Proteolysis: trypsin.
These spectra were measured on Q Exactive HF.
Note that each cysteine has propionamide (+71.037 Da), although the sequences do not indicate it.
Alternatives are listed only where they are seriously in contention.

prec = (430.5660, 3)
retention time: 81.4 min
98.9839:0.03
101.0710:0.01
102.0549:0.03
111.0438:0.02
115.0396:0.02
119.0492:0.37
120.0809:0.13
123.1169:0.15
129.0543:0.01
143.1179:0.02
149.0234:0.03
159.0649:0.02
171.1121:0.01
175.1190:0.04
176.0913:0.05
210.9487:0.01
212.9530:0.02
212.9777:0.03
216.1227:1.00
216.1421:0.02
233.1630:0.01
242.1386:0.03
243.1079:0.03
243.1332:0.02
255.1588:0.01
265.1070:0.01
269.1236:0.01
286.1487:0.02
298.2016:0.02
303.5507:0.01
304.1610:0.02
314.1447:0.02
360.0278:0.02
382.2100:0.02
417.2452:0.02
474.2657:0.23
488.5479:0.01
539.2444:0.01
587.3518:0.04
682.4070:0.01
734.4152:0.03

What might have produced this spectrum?
AGNALEFLGLER (very high)

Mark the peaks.
101.07 (a2+); 102.05 (Imm-E); 120.08 (Imm-F); 175.12 (y1+); 243.11 (b3+); 286.15 (y2-H2O+); 304.16 (y2+); 314.14 (b4+); 417.25 (y3+); 474.27 (y4+); 539.24 (b6-NH3+); 587.35 (y5+); 734.42 (y6+)

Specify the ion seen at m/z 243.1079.
Assignment for m/z 243.1079: b3+, i.e. the first 3 residues (AGN), charge 1+.